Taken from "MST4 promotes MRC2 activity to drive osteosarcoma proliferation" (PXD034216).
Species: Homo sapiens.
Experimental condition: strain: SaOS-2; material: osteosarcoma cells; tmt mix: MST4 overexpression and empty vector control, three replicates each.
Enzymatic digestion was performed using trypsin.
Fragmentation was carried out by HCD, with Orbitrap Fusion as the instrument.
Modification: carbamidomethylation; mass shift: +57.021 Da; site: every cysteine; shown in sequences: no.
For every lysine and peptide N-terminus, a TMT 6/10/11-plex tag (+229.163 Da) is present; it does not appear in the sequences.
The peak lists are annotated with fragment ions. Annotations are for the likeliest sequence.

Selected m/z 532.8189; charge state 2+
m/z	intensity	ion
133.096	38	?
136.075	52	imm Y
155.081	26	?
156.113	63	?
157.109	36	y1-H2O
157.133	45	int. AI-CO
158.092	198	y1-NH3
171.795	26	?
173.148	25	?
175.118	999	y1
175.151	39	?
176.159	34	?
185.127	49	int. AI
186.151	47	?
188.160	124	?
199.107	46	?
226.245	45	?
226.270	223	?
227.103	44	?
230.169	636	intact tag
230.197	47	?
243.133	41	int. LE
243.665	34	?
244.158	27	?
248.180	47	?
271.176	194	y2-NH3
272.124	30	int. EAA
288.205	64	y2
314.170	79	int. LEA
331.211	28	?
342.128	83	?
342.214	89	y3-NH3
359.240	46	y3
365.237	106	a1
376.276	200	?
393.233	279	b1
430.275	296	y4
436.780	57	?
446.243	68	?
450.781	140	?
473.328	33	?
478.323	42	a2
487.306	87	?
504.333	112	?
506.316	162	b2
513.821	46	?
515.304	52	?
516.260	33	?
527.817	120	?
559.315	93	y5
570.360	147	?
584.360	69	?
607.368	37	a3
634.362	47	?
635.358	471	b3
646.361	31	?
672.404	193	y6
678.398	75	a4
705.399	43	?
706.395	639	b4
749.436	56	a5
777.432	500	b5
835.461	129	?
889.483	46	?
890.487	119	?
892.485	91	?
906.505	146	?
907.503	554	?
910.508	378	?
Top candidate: YLEAAIR (prob. 45%); YIEAAIR (prob. 45%); YLEAALR (prob. 10%)
Observed mass: 1063.623 Da